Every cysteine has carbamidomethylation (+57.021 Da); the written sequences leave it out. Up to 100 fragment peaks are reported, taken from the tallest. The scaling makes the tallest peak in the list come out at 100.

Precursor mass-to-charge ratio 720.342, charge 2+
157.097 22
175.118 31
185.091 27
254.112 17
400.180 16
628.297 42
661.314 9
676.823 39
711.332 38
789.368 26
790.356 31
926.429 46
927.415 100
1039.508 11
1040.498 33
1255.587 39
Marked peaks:
mz,ion
157.097,a2
175.118,y1
185.091,b2
254.112,b3-18
400.180,b4
628.297,y10^2
661.314,y5
676.823,y11^2
711.332,prec-18^2
790.356,y6
927.415,y7
1040.498,y8
1255.587,y10
Sequence: SPSQLHEEQ(deam)VER
Estimated confidence: probable, 90%
Modifications: deamidation on Q9 | Share of listed intensity explained: 84% | Residues the ladder does not order: S3-Q4, E8-E11

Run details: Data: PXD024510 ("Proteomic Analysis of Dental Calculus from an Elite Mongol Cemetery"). Recorded for this sample: organism: Homo sapiens; material: dental calculus (archaeological); extract: SP3 protein extraction, trypsin digest. Proteolysis: trypsin. These spectra were measured on Q Exactive.